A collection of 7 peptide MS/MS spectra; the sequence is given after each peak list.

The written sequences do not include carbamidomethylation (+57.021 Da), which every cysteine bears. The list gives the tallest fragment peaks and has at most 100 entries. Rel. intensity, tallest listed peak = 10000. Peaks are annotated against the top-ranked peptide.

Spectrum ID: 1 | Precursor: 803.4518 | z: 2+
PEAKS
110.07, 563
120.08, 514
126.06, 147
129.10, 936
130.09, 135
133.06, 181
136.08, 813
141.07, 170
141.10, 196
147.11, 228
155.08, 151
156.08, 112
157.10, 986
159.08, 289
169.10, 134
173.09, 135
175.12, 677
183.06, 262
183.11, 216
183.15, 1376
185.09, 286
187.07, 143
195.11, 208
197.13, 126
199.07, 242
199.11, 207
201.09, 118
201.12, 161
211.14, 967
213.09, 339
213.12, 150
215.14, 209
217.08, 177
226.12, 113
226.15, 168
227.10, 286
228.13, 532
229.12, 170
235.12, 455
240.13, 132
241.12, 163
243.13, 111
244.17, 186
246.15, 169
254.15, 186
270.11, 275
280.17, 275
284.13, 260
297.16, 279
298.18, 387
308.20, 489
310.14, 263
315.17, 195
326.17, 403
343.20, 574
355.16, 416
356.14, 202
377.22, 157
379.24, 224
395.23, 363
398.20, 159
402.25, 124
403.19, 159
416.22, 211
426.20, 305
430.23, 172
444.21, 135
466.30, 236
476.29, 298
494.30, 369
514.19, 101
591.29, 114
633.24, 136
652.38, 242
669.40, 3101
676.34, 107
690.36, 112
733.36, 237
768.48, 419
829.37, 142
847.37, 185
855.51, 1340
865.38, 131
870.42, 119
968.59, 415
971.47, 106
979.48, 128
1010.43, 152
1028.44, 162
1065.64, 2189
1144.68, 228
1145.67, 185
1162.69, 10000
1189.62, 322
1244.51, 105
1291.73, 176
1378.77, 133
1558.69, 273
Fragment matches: [(175.12, "y1"), (402.25, "y3"), (669.40, "y6"), (768.48, "y7"), (855.51, "y8"), (968.59, "y9"), (1065.64, "y10"), (1162.69, "y11"), (1291.73, "y12"), (1378.77, "y13"), (157.10, "b2"), (228.13, "b3"), (315.17, "b4"), (444.21, "b5"), (652.38, "y6-NH3"), (476.29, "y9-NH3++"), (1144.68, "y11-H2O"), (1145.67, "y11-NH3"), (297.16, "b4-H2O"), (426.20, "b5-H2O"), (129.10, "a2"), (416.22, "a5"), (141.07, "internal AS-H2O"), (155.08, "internal PG"), (159.08, "internal AS"), (183.11, "internal IS-H2O"), (183.15, "internal PI-CO"), (195.11, "internal PP"), (197.13, "internal VP"), (199.07, "internal SE-H2O"), (199.11, "internal EP-CO"), (201.12, "internal IS"), (211.14, "internal PI"), (217.08, "internal SE"), (227.10, "internal EP"), (254.15, "internal VPG"), (280.17, "internal PIS-H2O"), (298.18, "internal PIS"), (308.20, "internal PPI"), (395.23, "internal PPIS"), (494.30, "internal PPISV")]
Putative IDs:
- GVASEPPISVPGLLNR (high, 99%)

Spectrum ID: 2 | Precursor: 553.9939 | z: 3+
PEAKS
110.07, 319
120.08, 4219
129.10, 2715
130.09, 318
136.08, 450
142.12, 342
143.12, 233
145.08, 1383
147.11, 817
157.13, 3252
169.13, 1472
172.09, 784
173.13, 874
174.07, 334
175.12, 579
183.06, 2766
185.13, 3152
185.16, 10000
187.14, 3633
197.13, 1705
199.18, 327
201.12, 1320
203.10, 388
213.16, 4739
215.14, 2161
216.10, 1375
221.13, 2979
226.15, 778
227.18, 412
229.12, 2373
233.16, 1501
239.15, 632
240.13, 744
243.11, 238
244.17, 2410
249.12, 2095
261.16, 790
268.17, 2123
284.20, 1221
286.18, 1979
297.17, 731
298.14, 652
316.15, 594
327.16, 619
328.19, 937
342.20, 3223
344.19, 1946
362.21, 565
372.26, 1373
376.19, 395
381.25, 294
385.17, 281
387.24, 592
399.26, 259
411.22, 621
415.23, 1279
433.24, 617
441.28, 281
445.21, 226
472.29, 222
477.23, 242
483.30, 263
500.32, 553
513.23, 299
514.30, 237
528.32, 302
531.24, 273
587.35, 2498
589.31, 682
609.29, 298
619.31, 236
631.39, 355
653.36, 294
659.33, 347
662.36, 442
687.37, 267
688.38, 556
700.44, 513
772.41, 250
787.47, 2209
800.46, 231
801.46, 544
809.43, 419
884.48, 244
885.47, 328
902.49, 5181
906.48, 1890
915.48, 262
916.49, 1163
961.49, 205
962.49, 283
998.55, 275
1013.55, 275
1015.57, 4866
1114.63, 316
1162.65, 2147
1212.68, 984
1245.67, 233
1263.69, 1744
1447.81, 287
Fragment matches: [(147.11, "y1"), (244.17, "y2"), (372.26, "y3"), (500.32, "y4"), (587.35, "y5"), (700.44, "y6"), (787.47, "y7"), (902.49, "y8"), (1015.57, "y9"), (1162.65, "y10"), (1263.69, "y11"), (1447.81, "y13"), (213.16, "b2"), (284.20, "b3"), (129.10, "y1-H2O"), (130.09, "y1-NH3"), (226.15, "y2-H2O"), (483.30, "y4-NH3"), (884.48, "y8-H2O"), (885.47, "y8-NH3"), (998.55, "y9-NH3"), (1245.67, "y11-H2O"), (185.16, "a2"), (157.13, "internal LA-CO"), (173.13, "internal SI-CO"), (185.13, "internal LA"), (187.14, "internal LT-CO"), (197.13, "internal LT-H2O"), (201.12, "internal SI"), (215.14, "internal LT"), (216.10, "internal SQ"), (221.13, "internal TF-CO"), (229.12, "internal ID"), (233.16, "internal FI-CO"), (249.12, "internal TF"), (261.16, "internal FI"), (268.17, "internal ALT-H2O"), (286.18, "internal ALT"), (298.14, "internal IDS-H2O"), (316.15, "internal IDS"), (344.19, "internal SQK"), (362.21, "internal LTF"), (376.19, "internal FID"), (399.26, "internal LALT"), (433.24, "internal ALTF"), (477.23, "internal TFID"), (120.08, "imm. F")]
Putative IDs:
- VLALTFIDSISQKPK (high, 99%)

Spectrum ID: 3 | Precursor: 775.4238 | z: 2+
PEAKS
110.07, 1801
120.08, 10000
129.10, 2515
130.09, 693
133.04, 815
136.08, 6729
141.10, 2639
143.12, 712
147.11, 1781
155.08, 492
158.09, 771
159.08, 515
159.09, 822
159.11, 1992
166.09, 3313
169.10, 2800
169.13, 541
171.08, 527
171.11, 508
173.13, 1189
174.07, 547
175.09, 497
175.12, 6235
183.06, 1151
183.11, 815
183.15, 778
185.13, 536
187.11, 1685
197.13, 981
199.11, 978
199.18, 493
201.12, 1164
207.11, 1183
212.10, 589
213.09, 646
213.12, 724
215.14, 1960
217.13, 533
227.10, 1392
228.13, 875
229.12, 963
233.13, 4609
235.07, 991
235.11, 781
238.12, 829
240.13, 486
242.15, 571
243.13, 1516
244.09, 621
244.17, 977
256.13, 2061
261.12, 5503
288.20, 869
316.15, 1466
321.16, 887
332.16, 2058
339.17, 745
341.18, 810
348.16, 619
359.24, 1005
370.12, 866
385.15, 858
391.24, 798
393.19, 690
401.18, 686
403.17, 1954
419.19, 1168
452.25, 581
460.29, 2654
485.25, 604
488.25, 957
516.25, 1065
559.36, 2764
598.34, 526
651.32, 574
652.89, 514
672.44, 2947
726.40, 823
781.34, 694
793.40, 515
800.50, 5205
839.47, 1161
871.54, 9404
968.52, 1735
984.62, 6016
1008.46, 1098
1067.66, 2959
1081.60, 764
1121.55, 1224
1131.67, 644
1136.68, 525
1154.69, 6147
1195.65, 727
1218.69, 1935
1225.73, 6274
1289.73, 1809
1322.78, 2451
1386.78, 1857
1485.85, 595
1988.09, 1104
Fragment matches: [(175.12, "y1"), (288.20, "y2"), (359.24, "y3"), (460.29, "y4"), (559.36, "y5"), (672.44, "y6"), (800.50, "y7"), (871.54, "y8"), (984.62, "y9"), (1131.67, "y10"), (1218.69, "y11"), (1289.73, "y12"), (1386.78, "y13"), (261.12, "b2"), (332.16, "b3"), (419.19, "b4"), (158.09, "y1-NH3"), (1067.66, "y10-CH4SO"), (1154.69, "y11-CH4SO"), (1225.73, "y12-CH4SO"), (1322.78, "y13-CH4SO"), (401.18, "b4-H2O"), (233.13, "a2"), (238.12, "internal PAS-H2O"), (256.13, "internal PAS"), (403.17, "internal PASM[Oxidation]"), (516.25, "internal PASM[Oxidation]L"), (136.08, "imm. Y")]
Putative IDs:
- YPASM[Oxidation]LAQLVTAIR (high, 99%)

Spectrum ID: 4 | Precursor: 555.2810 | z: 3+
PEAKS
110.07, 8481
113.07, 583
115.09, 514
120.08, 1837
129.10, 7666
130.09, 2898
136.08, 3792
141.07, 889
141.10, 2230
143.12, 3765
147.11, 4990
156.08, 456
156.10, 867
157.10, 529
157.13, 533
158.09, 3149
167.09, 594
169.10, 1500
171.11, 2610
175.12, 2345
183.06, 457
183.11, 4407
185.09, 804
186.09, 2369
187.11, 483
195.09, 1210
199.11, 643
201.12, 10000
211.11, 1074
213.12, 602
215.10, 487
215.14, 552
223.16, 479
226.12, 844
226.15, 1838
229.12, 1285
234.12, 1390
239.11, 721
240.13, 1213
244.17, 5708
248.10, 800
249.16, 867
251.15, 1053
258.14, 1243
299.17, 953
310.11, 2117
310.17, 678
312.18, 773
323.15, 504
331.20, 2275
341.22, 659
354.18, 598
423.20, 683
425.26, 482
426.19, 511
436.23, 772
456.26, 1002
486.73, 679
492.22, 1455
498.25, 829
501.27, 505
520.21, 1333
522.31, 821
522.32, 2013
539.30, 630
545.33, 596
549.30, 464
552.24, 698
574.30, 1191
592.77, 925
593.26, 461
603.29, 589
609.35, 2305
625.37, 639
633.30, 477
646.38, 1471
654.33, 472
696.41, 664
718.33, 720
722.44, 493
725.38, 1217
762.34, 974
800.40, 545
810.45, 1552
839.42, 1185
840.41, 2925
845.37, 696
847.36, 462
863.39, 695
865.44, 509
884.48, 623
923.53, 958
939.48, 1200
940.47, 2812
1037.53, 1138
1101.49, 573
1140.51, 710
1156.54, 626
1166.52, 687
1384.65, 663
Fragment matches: [(147.11, "y1"), (244.17, "y2"), (331.20, "y3"), (545.33, "y5"), (646.38, "y6"), (884.48, "y8"), (229.12, "b2"), (129.10, "y1-H2O"), (130.09, "y1-NH3"), (226.15, "y2-H2O"), (157.10, "y3-H2O++"), (211.11, "b2-H2O"), (520.21, "b5-H2O"), (633.30, "b6-H2O"), (762.34, "b7-H2O"), (863.39, "b8-H2O"), (1101.49, "b10-H2O"), (201.12, "a2"), (310.11, "internal DGH"), (423.20, "internal DGHL"), (110.07, "imm. H")]
Putative IDs:
- EVDGHLETHTTLSPK (high, 99%)

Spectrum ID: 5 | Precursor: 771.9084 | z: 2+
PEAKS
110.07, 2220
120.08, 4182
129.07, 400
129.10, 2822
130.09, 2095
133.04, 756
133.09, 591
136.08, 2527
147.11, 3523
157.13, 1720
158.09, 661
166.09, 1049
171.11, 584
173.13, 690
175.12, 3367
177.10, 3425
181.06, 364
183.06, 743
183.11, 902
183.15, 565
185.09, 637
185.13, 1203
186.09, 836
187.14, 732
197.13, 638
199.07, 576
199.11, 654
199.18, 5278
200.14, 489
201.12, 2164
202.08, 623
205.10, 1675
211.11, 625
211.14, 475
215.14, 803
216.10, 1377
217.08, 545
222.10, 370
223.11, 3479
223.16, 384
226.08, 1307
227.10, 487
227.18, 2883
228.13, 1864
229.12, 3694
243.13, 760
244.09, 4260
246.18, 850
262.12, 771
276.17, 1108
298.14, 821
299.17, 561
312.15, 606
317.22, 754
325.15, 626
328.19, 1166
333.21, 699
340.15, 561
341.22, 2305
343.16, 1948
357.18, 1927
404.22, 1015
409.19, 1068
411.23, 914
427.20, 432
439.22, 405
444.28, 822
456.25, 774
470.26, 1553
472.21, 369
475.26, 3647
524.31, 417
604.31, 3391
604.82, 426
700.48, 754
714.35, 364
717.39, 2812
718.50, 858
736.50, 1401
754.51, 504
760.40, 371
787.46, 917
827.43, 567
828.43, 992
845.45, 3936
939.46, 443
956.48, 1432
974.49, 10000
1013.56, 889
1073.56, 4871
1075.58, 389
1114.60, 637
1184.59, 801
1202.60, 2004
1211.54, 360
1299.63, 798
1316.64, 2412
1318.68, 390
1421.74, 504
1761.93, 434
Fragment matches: [(175.12, "y1"), (276.17, "y2"), (404.22, "y3"), (475.26, "y4"), (604.31, "y5"), (717.39, "y6"), (845.45, "y7"), (974.49, "y8"), (1073.56, "y9"), (1202.60, "y10"), (1316.64, "y11"), (227.18, "b2"), (341.22, "b3"), (470.26, "b4"), (158.09, "y1-NH3"), (827.43, "y7-H2O"), (828.43, "y7-NH3"), (956.48, "y8-H2O"), (1184.59, "y10-H2O"), (199.18, "a2"), (325.15, "internal NEV-H2O"), (343.16, "internal NEV"), (357.18, "internal LNE"), (456.25, "internal LNEV"), (472.21, "internal NEVE")]
Putative IDs:
- ILNEVEQLEAQTR (high, 99%)

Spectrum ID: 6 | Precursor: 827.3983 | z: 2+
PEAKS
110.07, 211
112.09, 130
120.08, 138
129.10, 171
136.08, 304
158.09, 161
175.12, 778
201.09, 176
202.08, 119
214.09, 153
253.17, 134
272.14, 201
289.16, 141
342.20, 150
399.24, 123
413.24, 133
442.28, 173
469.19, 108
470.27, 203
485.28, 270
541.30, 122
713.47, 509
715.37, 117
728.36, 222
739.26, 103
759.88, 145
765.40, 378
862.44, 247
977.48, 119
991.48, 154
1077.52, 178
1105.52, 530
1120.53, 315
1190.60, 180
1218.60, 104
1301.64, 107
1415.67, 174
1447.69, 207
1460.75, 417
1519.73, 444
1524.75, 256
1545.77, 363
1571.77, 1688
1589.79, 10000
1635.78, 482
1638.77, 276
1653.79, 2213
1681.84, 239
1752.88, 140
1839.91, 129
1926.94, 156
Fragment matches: [(175.12, "y1"), (289.16, "y2"), (1524.75, "y12"), (201.09, "b2"), (470.27, "b4"), (728.36, "b6"), (1105.52, "b9"), (1218.60, "b10"), (158.09, "y1-NH3"), (272.14, "y2-NH3"), (485.28, "y4-CH4SO"), (715.37, "y6-CH4SO"), (991.48, "y8-CH4SO"), (1120.53, "y9-CH4SO"), (1460.75, "y12-CH4SO"), (1301.64, "b11-CH4SO"), (442.28, "a4"), (1077.52, "a9"), (1190.60, "a10"), (1653.79, "parent"), (112.09, "imm. R-NH3"), (120.08, "imm. F")]
Putative IDs:
- EALREEFTELM[Oxidation]NR (fairly high, 90%)

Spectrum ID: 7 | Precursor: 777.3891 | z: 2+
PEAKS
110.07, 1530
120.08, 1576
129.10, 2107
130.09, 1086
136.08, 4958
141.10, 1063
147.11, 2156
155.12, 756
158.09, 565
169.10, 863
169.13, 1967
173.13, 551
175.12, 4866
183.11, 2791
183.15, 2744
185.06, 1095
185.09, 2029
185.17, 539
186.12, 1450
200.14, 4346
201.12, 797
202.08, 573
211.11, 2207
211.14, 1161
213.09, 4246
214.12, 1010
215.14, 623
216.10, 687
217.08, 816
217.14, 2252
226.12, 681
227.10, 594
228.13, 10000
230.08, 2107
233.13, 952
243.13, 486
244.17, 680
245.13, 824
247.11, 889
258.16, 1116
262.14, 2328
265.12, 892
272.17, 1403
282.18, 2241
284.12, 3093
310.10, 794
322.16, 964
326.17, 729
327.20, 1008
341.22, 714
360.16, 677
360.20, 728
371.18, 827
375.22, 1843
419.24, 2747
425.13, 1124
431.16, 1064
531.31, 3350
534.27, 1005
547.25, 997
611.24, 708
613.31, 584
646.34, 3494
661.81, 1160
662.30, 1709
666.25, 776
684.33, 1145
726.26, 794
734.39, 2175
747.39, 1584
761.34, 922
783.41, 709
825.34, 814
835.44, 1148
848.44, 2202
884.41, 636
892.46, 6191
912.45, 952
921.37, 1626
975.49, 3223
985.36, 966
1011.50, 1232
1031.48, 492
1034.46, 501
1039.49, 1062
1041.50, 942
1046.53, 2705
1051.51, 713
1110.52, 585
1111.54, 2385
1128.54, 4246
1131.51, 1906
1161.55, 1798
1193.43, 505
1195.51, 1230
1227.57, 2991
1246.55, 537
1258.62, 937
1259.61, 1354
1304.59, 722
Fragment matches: [(147.11, "y1"), (262.14, "y2"), (375.22, "y3"), (531.31, "y5"), (646.34, "y6"), (747.39, "y7"), (848.44, "y8"), (1011.50, "y9"), (1227.57, "y11"), (228.13, "b2"), (327.20, "b3"), (129.10, "y1-H2O"), (130.09, "y1-NH3"), (211.11, "b2-NH3"), (200.14, "a2"), (136.08, "imm. Y")]
Putative IDs:
- LNVDTYTTDGVLDK (high, 99%)

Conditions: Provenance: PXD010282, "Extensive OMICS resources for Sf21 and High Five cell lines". Species in the dataset: Spodoptera frugiperda and Trichoplusia ni. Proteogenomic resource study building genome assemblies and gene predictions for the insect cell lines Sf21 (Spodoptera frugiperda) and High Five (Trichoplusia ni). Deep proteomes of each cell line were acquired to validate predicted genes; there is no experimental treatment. Proteolysis: trypsin. Fragments with a clear isotope pattern were recalculated as singly charged ions.